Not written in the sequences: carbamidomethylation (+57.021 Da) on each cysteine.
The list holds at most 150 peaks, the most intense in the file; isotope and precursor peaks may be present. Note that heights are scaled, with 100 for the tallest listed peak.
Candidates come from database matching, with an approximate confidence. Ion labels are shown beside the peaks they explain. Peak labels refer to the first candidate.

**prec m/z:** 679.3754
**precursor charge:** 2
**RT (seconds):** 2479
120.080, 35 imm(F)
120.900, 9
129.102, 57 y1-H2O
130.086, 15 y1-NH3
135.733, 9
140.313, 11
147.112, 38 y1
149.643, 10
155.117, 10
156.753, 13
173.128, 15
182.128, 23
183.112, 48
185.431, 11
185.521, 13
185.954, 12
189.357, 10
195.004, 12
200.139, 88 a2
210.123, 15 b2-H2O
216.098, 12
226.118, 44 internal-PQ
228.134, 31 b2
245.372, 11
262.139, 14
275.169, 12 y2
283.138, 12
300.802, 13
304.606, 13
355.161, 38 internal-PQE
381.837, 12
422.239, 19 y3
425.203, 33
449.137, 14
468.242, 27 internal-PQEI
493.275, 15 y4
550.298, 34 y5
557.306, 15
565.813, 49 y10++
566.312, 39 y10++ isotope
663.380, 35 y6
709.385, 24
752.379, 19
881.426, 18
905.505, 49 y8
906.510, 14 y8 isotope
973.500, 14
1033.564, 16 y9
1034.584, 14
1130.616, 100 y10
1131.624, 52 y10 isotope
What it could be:
1. QVPQEILGAFQK: firm
Error: -2.9 ppm; Explained intensity: 65%; Protein: thioredoxin-dependent peroxiredoxin (Fjoh_2484, A5FH06); Location: 18-29; Precursor neutral mass: 1356.736 Da

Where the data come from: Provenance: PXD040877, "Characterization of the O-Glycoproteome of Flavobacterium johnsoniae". The sample was sourced from Flavobacterium johnsoniae UW101. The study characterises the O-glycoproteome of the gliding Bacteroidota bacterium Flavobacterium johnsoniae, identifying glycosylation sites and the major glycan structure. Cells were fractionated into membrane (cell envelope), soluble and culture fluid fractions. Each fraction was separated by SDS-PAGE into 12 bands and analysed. Sample details: strain: UW101; extract: SDS-PAGE gel bands, trypsin digest. Digestion of the proteins employed trypsin. Data were collected on Orbitrap Fusion Lumos.